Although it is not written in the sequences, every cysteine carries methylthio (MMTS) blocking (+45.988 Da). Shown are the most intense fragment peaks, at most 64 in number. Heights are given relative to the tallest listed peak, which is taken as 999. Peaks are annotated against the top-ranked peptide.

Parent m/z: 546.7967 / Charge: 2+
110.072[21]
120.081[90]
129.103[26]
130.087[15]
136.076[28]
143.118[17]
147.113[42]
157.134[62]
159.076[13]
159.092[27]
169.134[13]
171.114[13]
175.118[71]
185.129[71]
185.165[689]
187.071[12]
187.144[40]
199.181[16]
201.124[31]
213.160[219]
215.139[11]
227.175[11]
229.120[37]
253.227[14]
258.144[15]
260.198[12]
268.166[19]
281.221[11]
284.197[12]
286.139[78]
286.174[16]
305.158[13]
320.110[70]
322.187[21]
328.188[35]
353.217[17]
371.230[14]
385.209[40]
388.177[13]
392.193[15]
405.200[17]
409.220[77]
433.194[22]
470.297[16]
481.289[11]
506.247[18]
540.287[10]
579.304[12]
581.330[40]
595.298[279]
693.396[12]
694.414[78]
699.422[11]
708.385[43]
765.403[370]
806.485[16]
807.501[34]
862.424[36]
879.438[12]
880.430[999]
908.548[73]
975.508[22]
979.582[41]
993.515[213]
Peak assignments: 175.118: y(1), 322.187: y(2), 409.220: y(3), 595.298: y(4), 708.385: y(5), 765.403: y(6), 880.430: y(7), 993.515: y(8), 213.160: b(2), 328.188: b(3), 385.209: b(4), 305.158: y(2)-NH3, 392.193: y(3)-NH3, 862.424: y(7)-H2O, 975.508: y(8)-H2O, 185.165: a(2), 143.118: internal GL-CO, 171.114: internal GL, 201.124: internal LD-CO, 229.120: internal LD, 286.139: internal LDG, 120.081: Imm-F, 159.092: Imm-W
First choice: VLDGLWSFR, 99%
Modified residues: none
Formula: C52H77N13O13
Theoretical neutral mass: 1091.5764 Da
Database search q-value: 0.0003
From protein: Beta-glucuronidase (Gusb, P06760)
Position in protein: 40-48
Precursor neutral mass: 1091.579 Da
Order taken from the database: none
Likely interfering peptide: IATLISSFLK, charge 2, m/z 546.84; its peaks: 147.113: y(1), 185.129: b(2), 260.198: y(2), 286.174: b(3), 581.330: y(5), 694.414: y(6), 807.501: y(7), 908.548: y(8), 979.582: y(9)

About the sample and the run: The material is from Rattus norvegicus. Sample details: strain: BXH6 recombinant inbred; material: liver; genotype: Tuft1 nonsense mutant. Protease for the digest: trypsin. MS2 spectra: HCD, acquired on Orbitrap Exploris 480.